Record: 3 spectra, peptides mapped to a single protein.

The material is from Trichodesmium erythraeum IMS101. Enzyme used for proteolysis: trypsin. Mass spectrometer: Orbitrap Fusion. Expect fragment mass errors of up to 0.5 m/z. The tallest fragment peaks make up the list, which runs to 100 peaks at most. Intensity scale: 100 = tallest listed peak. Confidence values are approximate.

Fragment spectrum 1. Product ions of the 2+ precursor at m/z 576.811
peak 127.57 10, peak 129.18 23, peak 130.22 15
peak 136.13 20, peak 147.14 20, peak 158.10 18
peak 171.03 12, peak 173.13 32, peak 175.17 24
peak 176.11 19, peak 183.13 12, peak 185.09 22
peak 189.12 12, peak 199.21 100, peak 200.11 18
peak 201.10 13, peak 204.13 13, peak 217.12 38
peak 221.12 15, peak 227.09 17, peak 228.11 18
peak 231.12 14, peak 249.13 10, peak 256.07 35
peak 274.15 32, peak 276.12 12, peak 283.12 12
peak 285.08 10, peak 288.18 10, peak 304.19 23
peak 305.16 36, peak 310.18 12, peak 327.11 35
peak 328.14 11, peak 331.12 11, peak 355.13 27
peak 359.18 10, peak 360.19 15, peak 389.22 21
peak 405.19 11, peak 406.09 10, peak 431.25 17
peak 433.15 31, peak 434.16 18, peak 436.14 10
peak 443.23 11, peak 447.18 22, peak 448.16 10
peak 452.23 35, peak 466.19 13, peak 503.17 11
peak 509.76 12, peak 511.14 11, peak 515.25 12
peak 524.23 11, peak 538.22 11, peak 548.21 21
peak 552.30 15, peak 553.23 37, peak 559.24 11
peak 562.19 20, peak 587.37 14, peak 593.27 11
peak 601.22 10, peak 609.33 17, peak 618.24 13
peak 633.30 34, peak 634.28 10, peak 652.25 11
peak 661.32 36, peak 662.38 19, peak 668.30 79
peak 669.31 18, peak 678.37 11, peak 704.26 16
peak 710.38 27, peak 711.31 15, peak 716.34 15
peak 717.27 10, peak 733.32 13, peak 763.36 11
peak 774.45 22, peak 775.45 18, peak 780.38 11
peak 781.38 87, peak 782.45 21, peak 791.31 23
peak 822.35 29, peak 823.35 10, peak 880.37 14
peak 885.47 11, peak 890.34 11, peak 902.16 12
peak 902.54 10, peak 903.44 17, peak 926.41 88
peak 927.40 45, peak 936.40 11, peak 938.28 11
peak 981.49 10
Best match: LISETGYLEK
P(correct): 99%
Peak labels:
199.21: a_2
926.41: y_8
927.40: y_8 isotope
305.16: y_5++
710.38: y_6
389.22: y_3
147.14: y_1
136.13: imm Y
609.33: y_5
227.09: b_2
552.30: y_4
711.31: y_6 isotope
276.12: y_2
443.23: b_4
601.22: b_6

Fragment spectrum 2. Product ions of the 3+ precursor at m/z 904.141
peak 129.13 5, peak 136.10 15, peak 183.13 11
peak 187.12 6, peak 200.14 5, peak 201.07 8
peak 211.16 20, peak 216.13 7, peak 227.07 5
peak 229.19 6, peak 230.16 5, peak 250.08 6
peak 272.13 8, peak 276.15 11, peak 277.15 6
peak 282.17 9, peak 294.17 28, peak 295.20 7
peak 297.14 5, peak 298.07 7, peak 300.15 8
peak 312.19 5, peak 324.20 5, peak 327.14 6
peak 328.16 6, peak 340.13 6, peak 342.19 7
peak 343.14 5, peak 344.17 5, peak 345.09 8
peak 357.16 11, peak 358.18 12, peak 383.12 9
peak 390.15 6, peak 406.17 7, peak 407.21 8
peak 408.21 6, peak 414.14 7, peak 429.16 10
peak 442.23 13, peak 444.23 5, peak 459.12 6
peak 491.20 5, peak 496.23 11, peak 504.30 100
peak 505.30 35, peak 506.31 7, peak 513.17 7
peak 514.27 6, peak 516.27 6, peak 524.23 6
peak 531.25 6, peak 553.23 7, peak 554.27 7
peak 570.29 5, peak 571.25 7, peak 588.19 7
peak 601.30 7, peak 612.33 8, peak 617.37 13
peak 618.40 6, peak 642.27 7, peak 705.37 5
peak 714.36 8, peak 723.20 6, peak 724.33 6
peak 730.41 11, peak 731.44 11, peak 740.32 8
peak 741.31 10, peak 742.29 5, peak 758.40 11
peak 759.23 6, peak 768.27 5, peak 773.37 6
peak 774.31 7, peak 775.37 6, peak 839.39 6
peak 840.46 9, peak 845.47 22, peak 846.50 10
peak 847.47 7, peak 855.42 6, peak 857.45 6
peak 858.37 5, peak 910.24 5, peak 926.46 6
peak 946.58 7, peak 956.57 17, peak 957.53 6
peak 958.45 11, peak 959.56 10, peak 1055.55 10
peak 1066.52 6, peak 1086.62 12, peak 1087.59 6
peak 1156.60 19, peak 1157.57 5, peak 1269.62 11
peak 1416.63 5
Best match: VSLNSEQVSQFQNYQIDLIPIFK
P(correct): 99%
Peak labels:
504.30: y_4
505.30: y_4 isotope
294.17: y_2
845.47: y_7
136.10: imm Y
617.37: y_5
1086.62: y_9
276.15: y_2-H2O
958.45: y_8
730.41: y_6
758.40: b_7
741.31: b_7-NH3
846.50: y_7 isotope
429.16: b_8++
1055.55: b_10-NH3
282.17: b_3-H2O
840.46: b_8-NH3
300.15: b_3
407.21: y_3
272.13: a_3
740.32: b_7-H2O
612.33: b_6-H2O
414.14: b_4
926.46: b_9-H2O
857.45: b_8
187.12: b_2
1087.59: y_9 isotope
759.23: b_7 isotope
618.40: y_5 isotope
839.39: b_8-H2O
742.29: b_7-NH3 isotope

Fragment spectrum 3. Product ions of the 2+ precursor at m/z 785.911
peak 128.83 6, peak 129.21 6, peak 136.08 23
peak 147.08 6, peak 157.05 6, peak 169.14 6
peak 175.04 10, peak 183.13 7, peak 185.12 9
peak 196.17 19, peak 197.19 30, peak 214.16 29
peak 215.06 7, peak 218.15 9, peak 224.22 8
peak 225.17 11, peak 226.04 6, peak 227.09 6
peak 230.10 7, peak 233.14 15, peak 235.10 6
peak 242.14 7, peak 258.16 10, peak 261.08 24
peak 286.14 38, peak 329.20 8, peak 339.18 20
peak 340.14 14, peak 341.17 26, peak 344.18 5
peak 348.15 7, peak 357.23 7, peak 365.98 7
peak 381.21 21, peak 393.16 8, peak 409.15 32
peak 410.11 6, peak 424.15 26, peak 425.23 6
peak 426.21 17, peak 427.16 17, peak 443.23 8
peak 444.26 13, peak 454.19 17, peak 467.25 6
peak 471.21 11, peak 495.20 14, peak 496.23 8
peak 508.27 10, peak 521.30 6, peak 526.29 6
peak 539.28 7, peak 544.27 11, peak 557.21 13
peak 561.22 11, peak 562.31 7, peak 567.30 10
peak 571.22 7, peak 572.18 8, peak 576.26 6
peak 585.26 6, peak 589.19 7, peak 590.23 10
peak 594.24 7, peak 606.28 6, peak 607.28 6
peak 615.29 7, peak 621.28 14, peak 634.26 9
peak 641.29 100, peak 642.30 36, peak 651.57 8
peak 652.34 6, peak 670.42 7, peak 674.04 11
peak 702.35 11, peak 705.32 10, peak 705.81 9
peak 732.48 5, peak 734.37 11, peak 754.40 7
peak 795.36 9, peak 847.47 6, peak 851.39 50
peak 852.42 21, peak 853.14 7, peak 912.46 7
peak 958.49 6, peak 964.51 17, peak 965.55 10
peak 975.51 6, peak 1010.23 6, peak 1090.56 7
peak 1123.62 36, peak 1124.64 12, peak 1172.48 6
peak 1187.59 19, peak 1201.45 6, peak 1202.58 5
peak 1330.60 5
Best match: QIDSYLPLPYYAK
P(correct): 99%
Peak labels:
641.29: y_5
851.39: y_7
642.30: y_5 isotope
214.16: a_2
136.08: imm Y
852.42: y_7 isotope
381.21: y_3
339.18: b_3-H2O
427.16: b_4-NH3
964.51: y_8
426.21: b_4-H2O or y_7++
444.26: b_4
702.35: b_6-H2O
544.27: y_4
225.17: b_2-NH3
965.55: y_8 isotope
590.23: b_5-NH3
218.15: y_2
329.20: a_3
224.22: b_2-H2O
912.46: b_8-H2O
357.23: b_3
242.14: b_2
754.40: y_6
589.19: b_5-H2O
607.28: b_5
526.29: y_4-H2O
129.21: y_1-H2O
147.08: y_1
1172.48: b_10-H2O

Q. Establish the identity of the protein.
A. Methyltransferase type 11 (Tery_1479, Q115Q6).